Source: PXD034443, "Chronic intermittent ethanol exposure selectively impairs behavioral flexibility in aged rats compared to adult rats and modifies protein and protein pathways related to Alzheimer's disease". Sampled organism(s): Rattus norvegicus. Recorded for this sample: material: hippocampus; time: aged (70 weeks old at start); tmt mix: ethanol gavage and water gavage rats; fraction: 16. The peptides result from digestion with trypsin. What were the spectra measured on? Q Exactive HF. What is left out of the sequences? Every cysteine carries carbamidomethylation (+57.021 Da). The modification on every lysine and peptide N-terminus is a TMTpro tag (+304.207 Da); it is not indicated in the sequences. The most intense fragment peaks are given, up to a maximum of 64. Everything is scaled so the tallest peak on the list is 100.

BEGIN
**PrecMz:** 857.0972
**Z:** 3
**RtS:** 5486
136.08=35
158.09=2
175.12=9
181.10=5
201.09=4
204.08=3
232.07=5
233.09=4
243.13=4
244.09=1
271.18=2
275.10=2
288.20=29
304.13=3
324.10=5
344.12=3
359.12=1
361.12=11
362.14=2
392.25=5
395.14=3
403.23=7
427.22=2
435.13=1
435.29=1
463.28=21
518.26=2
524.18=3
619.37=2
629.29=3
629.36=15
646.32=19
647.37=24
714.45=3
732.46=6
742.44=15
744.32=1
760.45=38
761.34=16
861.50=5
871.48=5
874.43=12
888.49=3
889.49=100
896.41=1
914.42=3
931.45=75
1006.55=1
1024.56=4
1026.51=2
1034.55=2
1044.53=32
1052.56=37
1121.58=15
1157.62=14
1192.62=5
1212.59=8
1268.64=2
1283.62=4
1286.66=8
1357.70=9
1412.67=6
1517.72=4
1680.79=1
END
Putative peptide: SAPSLEYCAELLGLDQDDLR (high)
Modifications: only the fixed ones | Monoisotopic mass: 2568.2702 Da | Error: -0.2 ppm | Bond coverage: 18 of 19 | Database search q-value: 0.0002 | Neutral mass: 2568.270 Da | Order not shown by the fragments: P3-S4
Explained peaks: immonium Y 136.08 | y1-NH3 158.09 | y1 175.12 | int. AE 201.09 | int. CA-CO 204.08 | int. CA 232.07 | int. LE 243.13 | int. DQ 244.09 | y2-NH3 271.18 | y2 288.20 | int. YC 324.10 | int. DQD 359.12 | int. CAE 361.12 | b1 392.25 | int. YCA 395.14 | y3 403.23 | int. PSLE 427.22 | a2 435.29 | b2 463.28 | y4 518.26 | int. EYCA 524.18 | a4 619.37 | y5-NH3 629.29 | b4-H2O 629.36 | y5 646.32 | b4 647.37 | a5 732.46 | b5-H2O 742.44 | y6-NH3 744.32 | b5 760.45 | y6 761.34 | a6 861.50 | b6-H2O 871.48 | y7 874.43 | b6 889.49 | y15-H2O²⁺ 896.41 | y8-NH3 914.42 | y8 931.45 | a7 1024.56 | b7-H2O 1034.55 | y9 1044.53 | b7 1052.56 | y10 1157.62 | b8 1212.59 | y11-H2O 1268.64 | b9 1283.62 | y11 1286.66 | y12 1357.70 | b10 1412.67 | y13 1517.72 | y14 1680.79